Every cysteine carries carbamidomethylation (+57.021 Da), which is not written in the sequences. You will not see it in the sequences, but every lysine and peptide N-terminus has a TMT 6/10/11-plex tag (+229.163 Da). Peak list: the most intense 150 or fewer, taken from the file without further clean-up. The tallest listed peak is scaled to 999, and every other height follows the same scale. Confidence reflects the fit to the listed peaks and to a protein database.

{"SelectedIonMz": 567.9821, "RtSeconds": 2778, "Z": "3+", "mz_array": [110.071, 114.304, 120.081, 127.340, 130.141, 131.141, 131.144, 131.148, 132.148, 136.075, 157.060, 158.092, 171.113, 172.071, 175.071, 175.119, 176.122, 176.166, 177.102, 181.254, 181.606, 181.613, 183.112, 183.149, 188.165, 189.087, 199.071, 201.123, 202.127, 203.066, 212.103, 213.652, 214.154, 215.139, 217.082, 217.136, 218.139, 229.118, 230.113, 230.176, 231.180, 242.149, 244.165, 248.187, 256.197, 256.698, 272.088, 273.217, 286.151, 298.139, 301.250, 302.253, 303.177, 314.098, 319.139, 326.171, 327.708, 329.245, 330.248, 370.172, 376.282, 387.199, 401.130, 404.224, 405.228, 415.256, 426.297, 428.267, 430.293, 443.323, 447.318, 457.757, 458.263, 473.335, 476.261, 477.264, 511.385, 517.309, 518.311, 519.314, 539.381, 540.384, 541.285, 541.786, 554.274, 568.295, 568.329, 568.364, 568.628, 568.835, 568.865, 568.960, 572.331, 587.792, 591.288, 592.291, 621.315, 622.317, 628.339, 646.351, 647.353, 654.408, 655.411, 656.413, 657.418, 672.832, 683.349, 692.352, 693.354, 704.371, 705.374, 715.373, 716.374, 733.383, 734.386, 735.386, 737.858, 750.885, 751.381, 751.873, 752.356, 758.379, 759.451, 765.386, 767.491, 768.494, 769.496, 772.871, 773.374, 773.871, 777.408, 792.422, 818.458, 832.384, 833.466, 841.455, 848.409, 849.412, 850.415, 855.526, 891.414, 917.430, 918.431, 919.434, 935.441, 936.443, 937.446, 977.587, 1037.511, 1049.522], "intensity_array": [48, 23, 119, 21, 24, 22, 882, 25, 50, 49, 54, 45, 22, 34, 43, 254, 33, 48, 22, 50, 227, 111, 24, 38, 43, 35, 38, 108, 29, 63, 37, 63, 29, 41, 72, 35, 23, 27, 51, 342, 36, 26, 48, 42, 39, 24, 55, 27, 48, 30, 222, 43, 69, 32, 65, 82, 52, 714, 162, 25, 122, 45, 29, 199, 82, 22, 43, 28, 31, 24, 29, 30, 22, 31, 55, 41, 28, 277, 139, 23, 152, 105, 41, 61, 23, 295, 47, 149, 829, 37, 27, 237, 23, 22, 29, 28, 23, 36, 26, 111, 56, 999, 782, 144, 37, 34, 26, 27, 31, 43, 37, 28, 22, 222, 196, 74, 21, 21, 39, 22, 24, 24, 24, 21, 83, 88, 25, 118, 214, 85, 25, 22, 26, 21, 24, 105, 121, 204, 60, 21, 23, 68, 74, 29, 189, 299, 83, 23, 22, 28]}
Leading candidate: VPIDISDSELTQR [0.99]
Theoretical neutral mass: 1700.9148 Da; Error: +5.7 ppm; Backbone bonds with an ion: 9 of 12; Taxon: Escherichia coli; Neutral mass: 1700.924 Da; Peptide ends: one end was not made by the enzyme; Order not fixed by the main ion series: V1-D4
Marked peaks: 130.141 reporter ion; 131.141 reporter ion; 131.144 reporter ion; 131.148 reporter ion; 132.148 reporter ion 13C; 158.092 y1-NH3; 175.071 internal SD-CO; 175.119 y1; 176.122 y1 13C; 183.112 internal IS-H2O; 189.087 internal SE-CO; 199.071 internal SE-H2O; 201.123 internal IS; 202.127 internal IS 13C; 203.066 internal SD; 212.103 internal TQ-H2O; 215.139 internal LT; 217.082 internal SE; 229.118 internal ID; 230.113 internal TQ; 286.151 y2-NH3; 303.177 y2; 326.171 internal PID; 387.199 y3-NH3; 404.224 y3; 405.228 y3 13C; 511.385 a3; 517.309 y4; 518.311 y4 13C; 519.314 y4 13C2; 628.339 y5-H2O; 646.351 y5; 647.353 y5 13C; 654.408 b4; 655.411 b4 13C; 656.413 b4 13C2; 657.418 b4 13C3; 715.373 y6-H2O; 716.374 y6-H2O 13C; 733.383 y6; 734.386 y6 13C; 735.386 y6 13C2; 767.491 b5; 848.409 y7; 917.430 y8-H2O; 918.431 y8-H2O 13C; 919.434 y8-H2O 13C2; 935.441 y8

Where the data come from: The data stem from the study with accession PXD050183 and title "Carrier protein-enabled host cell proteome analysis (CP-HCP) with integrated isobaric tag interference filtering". The origin of the sample is Escherichia coli. Proteolysis was carried out with trypsin. The fragmentation method was HCD, and the measurements were made on Orbitrap Fusion.